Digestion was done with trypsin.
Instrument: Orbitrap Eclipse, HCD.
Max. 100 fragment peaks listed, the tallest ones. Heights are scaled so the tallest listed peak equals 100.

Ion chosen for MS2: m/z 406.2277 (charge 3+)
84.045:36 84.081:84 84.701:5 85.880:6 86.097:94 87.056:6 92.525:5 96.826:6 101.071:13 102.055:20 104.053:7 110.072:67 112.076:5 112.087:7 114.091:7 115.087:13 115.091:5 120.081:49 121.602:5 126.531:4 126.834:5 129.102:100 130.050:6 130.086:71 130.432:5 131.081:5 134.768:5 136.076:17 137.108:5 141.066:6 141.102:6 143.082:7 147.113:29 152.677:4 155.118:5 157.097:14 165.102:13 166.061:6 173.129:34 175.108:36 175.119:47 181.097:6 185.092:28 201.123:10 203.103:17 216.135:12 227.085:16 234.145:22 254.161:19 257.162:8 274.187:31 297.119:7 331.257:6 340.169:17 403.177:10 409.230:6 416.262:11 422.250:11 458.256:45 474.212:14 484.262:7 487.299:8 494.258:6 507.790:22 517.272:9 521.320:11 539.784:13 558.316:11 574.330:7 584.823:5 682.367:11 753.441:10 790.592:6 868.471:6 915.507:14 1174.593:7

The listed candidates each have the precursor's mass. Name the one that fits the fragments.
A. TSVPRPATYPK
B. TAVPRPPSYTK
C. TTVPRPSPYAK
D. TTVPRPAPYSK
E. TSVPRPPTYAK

The answer is D. b and y ions matched to peaks: 2 for A, 2 for B, 6 for C, 8 for D and 2 for E.

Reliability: very high, 99%
Marked peaks: 84.081 = Imm-K-NH3 | 112.087 = Imm-R-NH3 | 129.102 = y1-H2O | 130.086 = y1-NH3 | 136.076 = Imm-Y | 147.113 = y1 | 175.108 = a2 | 185.092 = b2-H2O | 203.103 = b2 | 216.135 = y2-H2O | 234.145 = y2 | 422.250 = internal-PRPA | 458.256 = y8++ | 494.258 = y4 | 507.790 = y9++ | 558.316 = y10++ | 682.367 = internal-PRPAPY | 915.507 = y8